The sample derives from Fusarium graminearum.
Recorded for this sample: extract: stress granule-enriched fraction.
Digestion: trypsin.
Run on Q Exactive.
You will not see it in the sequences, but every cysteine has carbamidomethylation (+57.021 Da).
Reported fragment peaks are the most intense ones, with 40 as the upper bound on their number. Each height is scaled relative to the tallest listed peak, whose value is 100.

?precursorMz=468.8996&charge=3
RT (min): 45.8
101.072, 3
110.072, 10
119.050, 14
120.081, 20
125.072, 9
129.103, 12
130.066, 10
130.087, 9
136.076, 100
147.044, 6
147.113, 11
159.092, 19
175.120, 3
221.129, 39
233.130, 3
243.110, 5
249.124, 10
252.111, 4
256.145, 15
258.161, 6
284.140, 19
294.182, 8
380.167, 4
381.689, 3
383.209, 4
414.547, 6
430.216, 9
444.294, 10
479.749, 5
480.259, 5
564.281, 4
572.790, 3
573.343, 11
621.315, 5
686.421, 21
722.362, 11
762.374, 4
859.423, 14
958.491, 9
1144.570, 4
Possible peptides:
- YPWVHNQWFK | firm
Mods: none
Chemical formula: C71H89N17O14
Backbone bonds with an ion: 8 of 9
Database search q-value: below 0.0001
Protein match: quinol--cytochrome-c reductase (FUG_LOCUS145488, A0A4E9DXK9)
Position in protein: 123-132
Order taken from the database: N6-Q7
Identified fragments: 147.113 y1 +K | 294.182 y2 +F | 480.259 y3 +W | 722.362 y5 +NQ | 859.423 y6 +H | 430.216 y6(2+) | 958.491 y7 +V | 479.749 y7(2+) | 1144.570 y8 +W | 572.790 y8(2+) | 621.315 y9(2+) +P | 414.547 y9(3+) | 129.103 y1-H2O | 130.087 y1-NH3 | 564.281 y8-NH3(2+) | 243.110 b2-H2O | 233.130 a2 | 252.111 int(HN) | 256.145 int(PW-CO) | 284.140 int(PW) | 380.167 int(HNQ) | 383.209 int(PWV) | 762.374 int(PWVHNQ) | 101.072 immonium Q | 110.072 immonium H | 120.081 immonium F | 136.076 immonium Y | 159.092 immonium W